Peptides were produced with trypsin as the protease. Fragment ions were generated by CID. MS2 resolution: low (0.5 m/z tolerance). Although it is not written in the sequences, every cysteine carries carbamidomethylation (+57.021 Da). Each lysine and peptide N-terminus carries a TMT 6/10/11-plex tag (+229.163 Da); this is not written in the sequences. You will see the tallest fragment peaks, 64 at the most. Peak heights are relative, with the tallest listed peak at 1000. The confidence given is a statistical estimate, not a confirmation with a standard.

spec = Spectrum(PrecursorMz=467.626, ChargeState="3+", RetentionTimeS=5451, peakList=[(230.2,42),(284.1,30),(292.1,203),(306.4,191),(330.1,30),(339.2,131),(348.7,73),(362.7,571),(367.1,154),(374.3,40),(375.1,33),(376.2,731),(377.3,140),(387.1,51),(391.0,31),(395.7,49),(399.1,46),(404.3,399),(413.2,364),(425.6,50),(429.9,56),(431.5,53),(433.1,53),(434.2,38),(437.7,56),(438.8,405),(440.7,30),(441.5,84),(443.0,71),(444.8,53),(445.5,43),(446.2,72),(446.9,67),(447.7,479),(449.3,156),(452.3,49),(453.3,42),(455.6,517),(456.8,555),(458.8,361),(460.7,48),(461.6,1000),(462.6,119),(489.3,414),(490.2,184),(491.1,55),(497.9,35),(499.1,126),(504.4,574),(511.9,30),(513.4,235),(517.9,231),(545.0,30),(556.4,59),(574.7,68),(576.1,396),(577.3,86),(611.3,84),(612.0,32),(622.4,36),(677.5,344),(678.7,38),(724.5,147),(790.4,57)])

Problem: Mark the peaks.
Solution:
376.2 y1
489.3 y2
576.1 y3
677.5 y4
790.4 y5
395.7 y5(2+)
517.9 y7(2+)
367.1 b1
611.3 b3
306.4 b3(2+)
724.5 b4
362.7 b4(2+)
413.2 b5(2+)
456.8 b6(2+)
513.4 b7(2+)
446.2 b2-H2O
504.4 b7-H2O(2+)
339.2 y4(2+) or a1
461.6 prec-H2O(3+)
377.3 y1 M+1
490.2 y2 M+1
678.7 y4 M+1

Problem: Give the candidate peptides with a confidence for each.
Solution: HPFLTSLK, 0.99

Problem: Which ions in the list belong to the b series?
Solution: b1, b3, b4, b5, b6 and b7.